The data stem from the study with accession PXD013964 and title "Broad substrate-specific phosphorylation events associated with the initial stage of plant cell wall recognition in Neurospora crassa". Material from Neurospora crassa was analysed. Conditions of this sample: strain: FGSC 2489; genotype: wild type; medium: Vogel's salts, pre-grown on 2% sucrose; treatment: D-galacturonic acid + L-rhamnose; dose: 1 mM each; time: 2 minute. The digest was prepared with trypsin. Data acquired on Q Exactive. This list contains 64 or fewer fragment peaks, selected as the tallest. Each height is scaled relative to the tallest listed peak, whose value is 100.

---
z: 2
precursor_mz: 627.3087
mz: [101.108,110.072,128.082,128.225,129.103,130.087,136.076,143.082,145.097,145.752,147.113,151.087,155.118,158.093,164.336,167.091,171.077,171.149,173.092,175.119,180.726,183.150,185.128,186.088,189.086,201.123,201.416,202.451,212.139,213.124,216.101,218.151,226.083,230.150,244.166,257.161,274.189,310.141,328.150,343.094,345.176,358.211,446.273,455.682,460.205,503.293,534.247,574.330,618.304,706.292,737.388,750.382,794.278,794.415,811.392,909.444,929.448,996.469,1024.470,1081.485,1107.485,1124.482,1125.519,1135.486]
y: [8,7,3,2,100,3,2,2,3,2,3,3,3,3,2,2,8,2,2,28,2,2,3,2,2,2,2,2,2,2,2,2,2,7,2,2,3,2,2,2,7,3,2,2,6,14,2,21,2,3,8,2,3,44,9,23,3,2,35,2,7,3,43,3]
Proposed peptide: KTDDGYAGATVR
Probability: 0.99
Modifications: none
Molecular formula: C52H84N16O20
Monoisotopic mass: 1252.6048 Da
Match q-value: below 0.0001
Precursor neutral mass: 1252.603 Da
Ions assigned: a1 101.108, immonium Y 136.076, AT-CO internal 145.097, y1-NH3 158.093, AT internal 173.092, y1 175.119, TV internal 201.123, b2-H2O 212.139, b2-NH3 213.124, b2 230.150, y2-NH3 257.161, y2 274.189, b3-NH3 328.150, b3 345.176, y3-NH3 358.211, y4 446.273, b4 460.205, y5 503.293, y6 574.330, precursor-H2O^2 618.304, y7 737.388, y8 794.415, y9 909.444, y10 1024.470, y11 1125.519